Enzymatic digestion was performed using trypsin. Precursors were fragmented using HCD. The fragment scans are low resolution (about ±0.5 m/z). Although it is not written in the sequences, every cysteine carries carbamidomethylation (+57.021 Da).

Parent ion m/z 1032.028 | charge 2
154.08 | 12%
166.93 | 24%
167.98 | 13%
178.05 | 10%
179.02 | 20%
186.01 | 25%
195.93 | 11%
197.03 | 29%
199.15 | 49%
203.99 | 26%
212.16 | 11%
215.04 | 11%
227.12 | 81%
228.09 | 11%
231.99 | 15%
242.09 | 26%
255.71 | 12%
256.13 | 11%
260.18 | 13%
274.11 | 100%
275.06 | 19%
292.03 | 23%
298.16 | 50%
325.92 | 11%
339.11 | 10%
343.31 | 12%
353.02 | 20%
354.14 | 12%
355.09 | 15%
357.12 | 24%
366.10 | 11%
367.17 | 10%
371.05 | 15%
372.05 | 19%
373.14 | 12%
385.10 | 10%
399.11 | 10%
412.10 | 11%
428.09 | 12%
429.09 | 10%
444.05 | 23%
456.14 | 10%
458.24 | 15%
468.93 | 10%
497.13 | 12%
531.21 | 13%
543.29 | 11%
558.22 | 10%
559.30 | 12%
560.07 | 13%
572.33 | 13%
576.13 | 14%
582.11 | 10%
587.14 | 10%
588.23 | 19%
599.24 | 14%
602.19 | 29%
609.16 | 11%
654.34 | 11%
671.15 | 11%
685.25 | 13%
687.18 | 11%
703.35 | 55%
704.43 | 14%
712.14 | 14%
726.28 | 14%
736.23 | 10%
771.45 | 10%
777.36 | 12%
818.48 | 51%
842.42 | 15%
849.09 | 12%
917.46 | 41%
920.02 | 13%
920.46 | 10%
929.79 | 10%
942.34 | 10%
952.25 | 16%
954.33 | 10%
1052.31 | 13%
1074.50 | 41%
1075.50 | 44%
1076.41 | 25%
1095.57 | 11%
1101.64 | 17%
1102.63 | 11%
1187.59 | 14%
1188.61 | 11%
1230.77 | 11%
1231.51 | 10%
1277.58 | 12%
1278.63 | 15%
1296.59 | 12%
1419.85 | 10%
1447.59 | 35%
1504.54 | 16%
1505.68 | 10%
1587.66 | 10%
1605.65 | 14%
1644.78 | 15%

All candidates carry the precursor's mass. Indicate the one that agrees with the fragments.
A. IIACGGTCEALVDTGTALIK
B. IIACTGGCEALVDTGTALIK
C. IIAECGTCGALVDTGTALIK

B fits best.

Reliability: almost certain, 99%
Fragment assignments: 199.15 = a2 | 227.12 = b2 | 242.09 = y2-H2O | 260.18 = y2 | 298.16 = b3 | 444.05 = y4 | 458.24 = b4 | 531.21 = a5 | 559.30 = b5 | 588.23 = a6 | 602.19 = y6 | 703.35 = y7 | 704.43 = y7 isotope | 818.48 = y8 | 917.46 = y9 | 1101.64 = y11 | 1102.63 = y11 isotope | 1230.77 = y12 | 1447.59 = y14 | 1504.54 = y15 | 1505.68 = y15 isotope | 1605.65 = y16